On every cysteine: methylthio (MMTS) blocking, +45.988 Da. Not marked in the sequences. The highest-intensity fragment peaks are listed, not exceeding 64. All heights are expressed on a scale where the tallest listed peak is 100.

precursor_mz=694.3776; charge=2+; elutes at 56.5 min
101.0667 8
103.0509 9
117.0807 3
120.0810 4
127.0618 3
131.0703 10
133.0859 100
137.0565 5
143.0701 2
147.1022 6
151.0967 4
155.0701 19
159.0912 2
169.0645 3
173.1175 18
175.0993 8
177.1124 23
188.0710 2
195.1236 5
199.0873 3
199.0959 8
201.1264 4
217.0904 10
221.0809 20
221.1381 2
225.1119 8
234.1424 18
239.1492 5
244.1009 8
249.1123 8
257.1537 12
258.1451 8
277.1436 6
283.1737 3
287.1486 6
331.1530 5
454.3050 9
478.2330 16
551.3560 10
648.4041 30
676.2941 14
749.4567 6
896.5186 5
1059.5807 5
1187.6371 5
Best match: SLGAYFTPPPPIK
Posterior probability: 90%
Elemental formula: C68H102N14O17
Calculated monoisotopic mass: 1386.7547 Da
Precursor error: -10.1 ppm
Share of listed intensity explained: 18%
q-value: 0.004
Order not fixed by the main ion series: S1-L2, P10-K13
Assignments: 454.3050 = y4+ | 551.3560 = y5+ | 648.4041 = y6+ | 749.4567 = y7+ | 896.5186 = y8+ | 1059.5807 = y9+ | 1187.6371 = y11+ | 201.1264 = b2+ | 258.1451 = b3+ | 120.0810 = immonium F

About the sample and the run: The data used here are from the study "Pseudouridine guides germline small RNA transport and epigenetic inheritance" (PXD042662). The origin of the sample is Arabidopsis thaliana. Sample conditions: extract: anti-GFP immunoprecipitation. The peptides come from proteins digested with trypsin. Acquisition instrument: Orbitrap Exploris 480.